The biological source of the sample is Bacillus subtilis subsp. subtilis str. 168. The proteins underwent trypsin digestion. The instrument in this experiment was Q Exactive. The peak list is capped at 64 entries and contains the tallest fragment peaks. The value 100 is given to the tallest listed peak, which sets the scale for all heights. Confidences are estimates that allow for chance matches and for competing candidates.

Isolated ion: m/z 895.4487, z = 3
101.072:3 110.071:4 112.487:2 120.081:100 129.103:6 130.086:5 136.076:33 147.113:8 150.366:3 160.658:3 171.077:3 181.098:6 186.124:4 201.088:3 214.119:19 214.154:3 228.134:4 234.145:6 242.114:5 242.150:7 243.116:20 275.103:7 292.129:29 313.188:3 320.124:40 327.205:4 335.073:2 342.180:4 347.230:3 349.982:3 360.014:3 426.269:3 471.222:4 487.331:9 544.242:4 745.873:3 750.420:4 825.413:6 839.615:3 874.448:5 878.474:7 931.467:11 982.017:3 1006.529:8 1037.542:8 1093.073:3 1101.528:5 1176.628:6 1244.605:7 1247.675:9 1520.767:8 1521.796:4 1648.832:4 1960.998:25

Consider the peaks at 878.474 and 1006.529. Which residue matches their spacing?
The spacing of 128.055 matches glutamine (Q), whose residue mass is 128.059.

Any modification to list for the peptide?
Negative.

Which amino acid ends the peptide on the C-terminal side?
Lysine, K.

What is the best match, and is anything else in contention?
DGFYQIVNVQSDAAAVQEFDRLAK (0.99)

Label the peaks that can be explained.
- 147.113: y1
- 487.331: y4
- 878.474: y7
- 1006.529: y8
- 1176.628: y10
- 1247.675: y11
- 1520.767: y14
- 1648.832: y15
- 874.448: y16^2
- 931.467: y17^2
- 1960.998: y18
- 1037.542: y19^2
- 320.124: b3
- 129.103: y1-H2O
- 130.086: y1-NH3
- 1093.073: y20-NH3^2
- 292.129: a3
- 186.124: int VN-CO
- 214.119: int VN
- 214.154: int QI-CO
- 228.134: int VQ
- 242.150: int QI
- 313.188: int VNV
- 327.205: int IVN
- 426.269: int IVNV
- 101.072: imm(Q)
- 120.081: imm(F)
- 136.076: imm(Y)

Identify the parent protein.
Small ribosomal subunit protein bS6 (rpsF, P21468), residues 57 to 80.

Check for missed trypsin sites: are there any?
Total missed: 1 (after R21).